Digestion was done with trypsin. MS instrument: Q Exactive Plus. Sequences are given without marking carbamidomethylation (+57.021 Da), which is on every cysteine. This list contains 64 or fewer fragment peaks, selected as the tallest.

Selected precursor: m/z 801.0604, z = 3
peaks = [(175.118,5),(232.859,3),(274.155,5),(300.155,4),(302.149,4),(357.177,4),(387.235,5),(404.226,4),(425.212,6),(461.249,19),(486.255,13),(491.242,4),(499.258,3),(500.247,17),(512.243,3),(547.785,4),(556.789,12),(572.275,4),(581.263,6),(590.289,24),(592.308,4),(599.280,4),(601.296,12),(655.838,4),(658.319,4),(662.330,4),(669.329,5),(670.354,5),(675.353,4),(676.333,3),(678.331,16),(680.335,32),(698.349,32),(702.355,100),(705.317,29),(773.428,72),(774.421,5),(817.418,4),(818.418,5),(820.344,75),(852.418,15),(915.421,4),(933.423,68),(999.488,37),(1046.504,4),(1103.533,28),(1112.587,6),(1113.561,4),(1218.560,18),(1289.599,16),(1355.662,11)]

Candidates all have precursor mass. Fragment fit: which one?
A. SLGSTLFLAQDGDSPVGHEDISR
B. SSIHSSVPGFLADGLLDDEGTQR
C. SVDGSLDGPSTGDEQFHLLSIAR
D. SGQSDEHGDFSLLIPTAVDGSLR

B, namely SSIHSSVPGFLADGLLDDEGTQR.

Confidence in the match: 0.99
Annotation: 175.118 -> y1; 300.155 -> LAD internal; 302.149 -> PGF internal; 357.177 -> LADG internal; 404.226 -> y3; 425.212 -> b4; 461.249 -> y4; 491.242 -> b10-H2O^2; 500.247 -> b10^2; 512.243 -> b5; 547.785 -> b11-H2O^2; 556.789 -> b11^2; 572.275 -> y5-H2O; 581.263 -> b6-H2O; 590.289 -> y5; 592.308 -> b12^2; 599.280 -> b6; 601.296 -> PGFLAD internal; 669.329 -> b14-H2O^2; 670.354 -> a7; 678.331 -> b14^2; 680.335 -> b7-H2O; 698.349 -> b7; 705.317 -> y6; 820.344 -> y7; 852.418 -> b9; 915.421 -> y8-H2O; 933.423 -> y8; 999.488 -> b10; 1046.504 -> y9; 1103.533 -> y10; 1112.587 -> b11; 1218.560 -> y11; 1289.599 -> y12; 1355.662 -> b14